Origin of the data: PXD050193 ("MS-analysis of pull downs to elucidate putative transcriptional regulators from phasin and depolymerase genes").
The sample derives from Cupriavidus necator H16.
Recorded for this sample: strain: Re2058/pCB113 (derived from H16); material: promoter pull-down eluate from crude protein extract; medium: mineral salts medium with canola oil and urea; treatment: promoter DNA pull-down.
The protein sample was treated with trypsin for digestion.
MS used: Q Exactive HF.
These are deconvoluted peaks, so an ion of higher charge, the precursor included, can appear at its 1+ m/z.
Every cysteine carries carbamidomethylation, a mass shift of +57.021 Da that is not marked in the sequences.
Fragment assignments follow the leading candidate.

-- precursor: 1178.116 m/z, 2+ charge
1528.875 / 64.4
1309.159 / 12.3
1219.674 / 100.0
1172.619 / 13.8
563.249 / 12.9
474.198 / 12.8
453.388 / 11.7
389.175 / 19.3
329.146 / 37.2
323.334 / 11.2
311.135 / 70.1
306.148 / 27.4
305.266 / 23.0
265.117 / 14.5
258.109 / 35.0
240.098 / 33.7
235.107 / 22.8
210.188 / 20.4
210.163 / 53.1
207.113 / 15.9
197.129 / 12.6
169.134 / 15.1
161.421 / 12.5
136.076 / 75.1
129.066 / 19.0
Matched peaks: 136.076: Y immonium, 169.134: int(PV-CO), 197.129: int(PV), 207.113: int(AY-CO), 235.107: int(AY), 240.098: b2-H2O, 258.109: b2, 265.117: int(YT), 306.148: int(AYA), 311.135: b3-H2O, 329.146: b3, 474.198: b4-H2O, 563.249: b5, 1219.674: y12, 1528.875: y15
Potential peptides:
1. EQAYAYTPVIPGVNTTTLFAAK [tentative, 60%]
2. another sequence or form [tentative, 40%]
Observed mass: 2354.217 Da